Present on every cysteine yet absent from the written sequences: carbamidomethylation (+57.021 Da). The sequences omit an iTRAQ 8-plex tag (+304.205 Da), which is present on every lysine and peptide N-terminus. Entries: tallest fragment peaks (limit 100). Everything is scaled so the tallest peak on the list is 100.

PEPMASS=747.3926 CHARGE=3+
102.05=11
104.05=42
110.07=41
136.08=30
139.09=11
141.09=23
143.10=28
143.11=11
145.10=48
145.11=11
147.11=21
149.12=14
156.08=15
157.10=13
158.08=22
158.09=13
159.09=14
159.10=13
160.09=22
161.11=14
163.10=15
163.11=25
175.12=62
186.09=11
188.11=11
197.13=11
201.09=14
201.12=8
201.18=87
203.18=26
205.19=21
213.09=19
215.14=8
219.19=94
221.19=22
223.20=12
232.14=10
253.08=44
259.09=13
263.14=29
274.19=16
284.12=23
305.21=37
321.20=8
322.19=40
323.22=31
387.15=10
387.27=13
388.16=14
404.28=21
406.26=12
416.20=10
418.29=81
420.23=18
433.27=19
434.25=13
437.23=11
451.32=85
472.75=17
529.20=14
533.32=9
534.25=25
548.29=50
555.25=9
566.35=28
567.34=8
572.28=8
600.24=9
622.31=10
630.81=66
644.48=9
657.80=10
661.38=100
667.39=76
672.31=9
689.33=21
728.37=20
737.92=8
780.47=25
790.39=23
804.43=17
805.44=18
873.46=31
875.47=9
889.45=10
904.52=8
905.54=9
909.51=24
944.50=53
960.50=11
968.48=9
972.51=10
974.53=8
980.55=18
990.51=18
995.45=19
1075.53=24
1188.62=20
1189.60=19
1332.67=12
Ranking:
1. QDLPN(+0.98)AMNAAEITDK [95%]
Elemental formula: C81[13C]14H158N24[15N]2O33S; Calculated monoisotopic mass: 2239.1616 Da; Precursor mass error: -2.5 ppm; Backbone bonds with an ion: 13 of 14; Species: Penaeus vannamei; Order not fixed by the main ion series: P4-N5
Interpreted peaks:
* 102.05 = immonium E
* 104.05 = immonium M
* 284.12 = internal PN(+0.98)A
* 305.21 = tag ion
* 388.16 = internal AMNA
* 433.27 = b1
* 451.32 = y1
* 529.20 = internal PN(+0.98)AMN
* 548.29 = b2
* 566.35 = y2
* 600.24 = internal PN(+0.98)AMNA
* 661.38 = b3
* 667.39 = y3
* 780.47 = y4
* 790.39 = y12^2
* 873.46 = b5
* 909.51 = y5
* 944.50 = b6
* 980.55 = y6
* 1075.53 = b7
* 1189.60 = b8

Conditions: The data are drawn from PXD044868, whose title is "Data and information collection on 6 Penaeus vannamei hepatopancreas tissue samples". Source organism: Penaeus vannamei. The sample: material: hepatopancreas; treatment: white spot syndrome virus infection; time: 12 h post infection. The proteins underwent trypsin digestion. Spectra were acquired on Q Exactive HF.